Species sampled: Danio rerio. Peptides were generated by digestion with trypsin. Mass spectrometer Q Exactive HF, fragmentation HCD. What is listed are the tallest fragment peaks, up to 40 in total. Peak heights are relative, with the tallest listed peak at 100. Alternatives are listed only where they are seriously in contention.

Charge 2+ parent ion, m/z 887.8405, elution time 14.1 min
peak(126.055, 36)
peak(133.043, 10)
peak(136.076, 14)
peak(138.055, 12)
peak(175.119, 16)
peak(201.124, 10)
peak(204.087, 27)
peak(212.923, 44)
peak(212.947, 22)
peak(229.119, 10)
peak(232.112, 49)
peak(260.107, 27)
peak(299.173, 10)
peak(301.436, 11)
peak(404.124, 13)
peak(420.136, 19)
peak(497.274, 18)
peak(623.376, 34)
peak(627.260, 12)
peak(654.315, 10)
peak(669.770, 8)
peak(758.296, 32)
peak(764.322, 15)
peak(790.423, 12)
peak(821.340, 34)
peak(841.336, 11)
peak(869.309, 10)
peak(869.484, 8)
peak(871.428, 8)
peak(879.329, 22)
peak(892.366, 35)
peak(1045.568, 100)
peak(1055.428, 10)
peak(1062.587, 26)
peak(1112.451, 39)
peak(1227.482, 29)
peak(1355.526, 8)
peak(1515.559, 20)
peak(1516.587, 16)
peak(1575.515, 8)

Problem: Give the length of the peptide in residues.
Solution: The peptide has 14 residues.

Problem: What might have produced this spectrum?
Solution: C[Carbamidomethyl]VC[Carbamidomethyl]QDGYAGHYC[Carbamidomethyl]ER 0.99

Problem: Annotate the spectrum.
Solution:
m/z 133.04: a1
m/z 136.08: immonium Y
m/z 175.12: y1
m/z 232.11: a2
m/z 260.11: b2
m/z 404.12: int(C[Carbamidomethyl]QD)
m/z 420.14: b3
m/z 627.26: y4
m/z 669.77: y11-NH3²⁺
m/z 758.30: y12²⁺
m/z 764.32: y5
m/z 821.34: y6
m/z 879.33: p-NH3²⁺
m/z 892.37: y7
m/z 1055.43: y8
m/z 1112.45: y9
m/z 1227.48: y10
m/z 1355.53: y11
m/z 1515.56: y12